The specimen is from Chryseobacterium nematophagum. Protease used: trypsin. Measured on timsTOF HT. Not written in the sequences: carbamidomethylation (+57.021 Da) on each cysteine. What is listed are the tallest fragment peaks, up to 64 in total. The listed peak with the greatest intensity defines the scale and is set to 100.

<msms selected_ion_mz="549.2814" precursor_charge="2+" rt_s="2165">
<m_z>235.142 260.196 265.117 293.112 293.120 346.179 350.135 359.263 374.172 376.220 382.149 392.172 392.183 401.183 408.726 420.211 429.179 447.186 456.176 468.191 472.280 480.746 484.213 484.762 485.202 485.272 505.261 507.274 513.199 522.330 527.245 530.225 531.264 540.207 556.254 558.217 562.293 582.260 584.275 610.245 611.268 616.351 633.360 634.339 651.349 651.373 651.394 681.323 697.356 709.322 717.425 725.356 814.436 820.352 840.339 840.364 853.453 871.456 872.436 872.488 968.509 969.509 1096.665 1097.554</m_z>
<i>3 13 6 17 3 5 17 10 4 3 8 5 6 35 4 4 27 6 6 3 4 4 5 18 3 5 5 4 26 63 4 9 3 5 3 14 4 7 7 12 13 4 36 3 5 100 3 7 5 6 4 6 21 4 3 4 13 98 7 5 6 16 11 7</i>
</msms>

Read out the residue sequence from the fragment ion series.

Charge 2+ and m/z 549.2814 put the neutral mass of the precursor at 1096.548 Da.

y series, C-terminal residue first, counted from water plus a proton (19.018):
y2 260.196: +241.178 = a gap (could be K + L/I, in either order)
y3 359.263: +99.067 = V
y4 522.330: +163.067 = Y
y5 651.373: +129.043 = E
y6 814.436: +163.063 = Y
y7 871.456: +57.020 = G
y8 968.509: +97.053 = P
Taking the last y ion from MH+ leaves 129.05 = E

From these steps alone: EPGYEYV(241.178 Da).

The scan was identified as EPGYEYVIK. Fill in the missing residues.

- IK: calculated 241.179, observed 241.178
Peptide mass: 1096.544 Da (calculated).

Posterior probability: 0.85
Alternative assignments: EPGYEYVLK - 0.10
Fragment assignments, assuming the first: 651.37 [y5+]; 871.46 [y7+]; 522.33 [y4+]; 633.36 [y5-H2O+]; 429.18 [b4-H2O+]; 513.20 [int. GYEY]; 814.44 [y6+]; 484.76 [y8++]; 350.14 [int. GYE]; 293.11 [int. YE]; 558.22 [b5-H2O+]; 260.20 [y2+]; 853.45 [y7-H2O+]; 359.26 [y3+]; 1097.55 [p+]; 456.18 [int. YEY]; 392.18 [int. EYV]; 447.19 [b4+]; 709.32 [int. PGYEYV]; 265.12 [int. YE-CO]; 968.51 [y8+]; 374.17 [int. EYV-H2O]; 820.35 [b7-H2O+]; 634.34 [y5-NH3+]